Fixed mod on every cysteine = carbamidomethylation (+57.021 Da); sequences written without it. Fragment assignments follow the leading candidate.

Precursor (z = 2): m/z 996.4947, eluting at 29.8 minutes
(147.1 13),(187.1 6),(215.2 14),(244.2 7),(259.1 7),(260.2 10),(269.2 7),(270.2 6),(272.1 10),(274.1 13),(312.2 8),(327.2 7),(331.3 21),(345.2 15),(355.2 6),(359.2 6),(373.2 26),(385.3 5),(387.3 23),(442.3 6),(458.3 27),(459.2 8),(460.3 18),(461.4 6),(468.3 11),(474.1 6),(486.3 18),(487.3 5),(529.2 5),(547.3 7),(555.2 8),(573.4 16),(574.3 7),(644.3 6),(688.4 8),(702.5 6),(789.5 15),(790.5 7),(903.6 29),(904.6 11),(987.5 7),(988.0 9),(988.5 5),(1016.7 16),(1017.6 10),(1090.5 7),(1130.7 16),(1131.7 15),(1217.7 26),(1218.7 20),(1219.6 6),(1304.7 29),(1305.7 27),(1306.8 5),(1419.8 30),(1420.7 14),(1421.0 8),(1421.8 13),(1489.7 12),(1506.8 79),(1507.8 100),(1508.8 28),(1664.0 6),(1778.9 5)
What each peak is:
147.1 → y1 +K
260.2 → y2 +I
331.3 → y3 +A
460.3 → y4 +E
702.5 → y6 +EL
789.5 → y7 +S
903.6 → y8 +N
1016.7 → y9 +L
1130.7 → y10 +N
1217.7 → y11 +S
1304.7 → y12 +S
1419.8 → y13 +D
1506.8 → y14 +S
215.2 → b2 +IT
387.3 → b4 +DG
486.3 → b5 +V
688.4 → b7 +SD
442.3 → y4-H2O
1489.7 → y14-NH3
312.2 → b3-H2O
468.3 → b5-H2O
555.2 → b6-H2O
187.1 → a2
359.2 → a4
458.3 → a5
573.4 → b6 or y5
987.5 → precursor-H2O^2
461.4 → y4 13C
487.3 → b5 13C
790.5 → y7 13C
904.6 → y8 13C
1017.6 → y9 13C
1218.7 → y11 13C
1305.7 → y12 13C
1420.7 → y13 13C
Assignment: ITDGVSDSSNLNSELEAIK
Probability correct: 99%
Other candidates: none
Modifications: none
Precursor error: +2.7 ppm
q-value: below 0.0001
Protein: Chemotaxis protein (Nmar_0445, A9A5E2)
Protein's organism: Nitrosopumilus maritimus
Measured neutral mass: 1990.975 Da
Residues whose order the peaks leave open: I1-T2, D3-G4, E14-L15

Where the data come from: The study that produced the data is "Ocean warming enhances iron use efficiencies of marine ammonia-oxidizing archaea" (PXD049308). The sample under study is from Nitrosopumilus maritimus SCM1. Protease for the digest: trypsin. MS/MS acquired on Orbitrap Fusion. Fragments were measured at unit resolution, so match them within 0.5 m/z.